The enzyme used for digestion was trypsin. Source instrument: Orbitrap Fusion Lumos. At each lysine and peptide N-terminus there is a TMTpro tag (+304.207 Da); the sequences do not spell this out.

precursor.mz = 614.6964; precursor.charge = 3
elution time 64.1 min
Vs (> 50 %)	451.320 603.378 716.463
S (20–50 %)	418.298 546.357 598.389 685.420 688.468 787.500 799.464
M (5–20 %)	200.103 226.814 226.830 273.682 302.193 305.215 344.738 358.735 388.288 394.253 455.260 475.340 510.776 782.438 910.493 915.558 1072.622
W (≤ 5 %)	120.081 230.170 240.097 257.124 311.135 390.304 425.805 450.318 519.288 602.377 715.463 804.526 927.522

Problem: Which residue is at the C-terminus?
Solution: That is lysine (K).

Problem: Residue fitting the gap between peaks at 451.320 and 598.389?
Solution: Here the gap is 147.069, a match for phenylalanine (F) with its residue mass of 147.068.

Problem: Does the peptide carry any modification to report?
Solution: Nope.

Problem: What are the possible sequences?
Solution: LQGIAQQNSFK [near certain]

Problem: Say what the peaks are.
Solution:
451.320  y1
598.389  y2
685.420  y3
799.464  y4
927.522  y5
418.298  b1
546.357  b2
603.378  b3
716.463  b4
787.500  b5
915.558  b6
782.438  y4-NH3
910.493  y5-NH3
455.260  y5-H2O^2
519.288  y6-H2O^2
390.304  a1
688.468  a4
200.103  internal AQ
257.124  internal QQ
120.081  imm F
305.215  intact tag

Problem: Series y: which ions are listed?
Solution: y1, y2, y3, y4 and y5.

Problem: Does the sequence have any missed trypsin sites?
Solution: Zero missed sites.